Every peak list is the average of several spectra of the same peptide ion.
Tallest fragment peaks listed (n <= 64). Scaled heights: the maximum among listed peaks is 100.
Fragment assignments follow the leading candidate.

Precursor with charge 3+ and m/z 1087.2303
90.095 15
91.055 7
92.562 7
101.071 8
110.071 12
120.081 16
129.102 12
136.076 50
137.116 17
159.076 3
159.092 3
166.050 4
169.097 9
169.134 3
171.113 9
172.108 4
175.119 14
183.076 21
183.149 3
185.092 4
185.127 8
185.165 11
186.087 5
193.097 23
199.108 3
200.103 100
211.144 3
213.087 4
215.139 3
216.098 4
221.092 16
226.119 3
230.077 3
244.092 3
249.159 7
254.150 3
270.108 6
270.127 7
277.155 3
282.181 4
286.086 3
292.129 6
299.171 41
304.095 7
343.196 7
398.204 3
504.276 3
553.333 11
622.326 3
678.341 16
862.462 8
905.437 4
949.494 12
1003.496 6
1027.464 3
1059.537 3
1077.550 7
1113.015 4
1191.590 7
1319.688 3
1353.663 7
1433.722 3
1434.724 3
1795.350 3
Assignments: 175.119 y1 +R; 504.276 y4 +SIE; 678.341 y6 +SS; 862.462 y8 +AL; 949.494 y9 +S; 1077.550 y10 +Q; 1191.590 y11 +N; 1319.688 y12 +K; 1434.724 y13 +N[+0.9840]; 1003.496 y18^2; 200.103 b2 +AQ; 299.171 b3 +V; 1059.537 y10-H2O; 183.076 b2-NH3; 172.108 a2; 159.076 internal-SA; 185.127 internal-AL; 215.139 internal-IT; 216.098 internal-NT; 230.077 internal-N[+0.9840]N; 244.092 internal-QN[+0.9840]; 343.196 internal-ITQ; 101.071 Q immonium
Match: AQVINTNSLSLITQN[+0.9840]NIN[+0.9840]KNQSALSSSIER
Posterior probability: 25%
Lower-ranked matches: AQVINTNSLSLITQN[+0.9840]N[+0.9840]INKNQSALSSSIER, 25%; AQVINTNSLSLITQNN[+0.9840]IN[+0.9840]KNQSALSSSIER, 20%
Positional isomers that this scan does not fully resolve.

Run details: Source organism: Escherichia coli. Acquired with HCD fragmentation.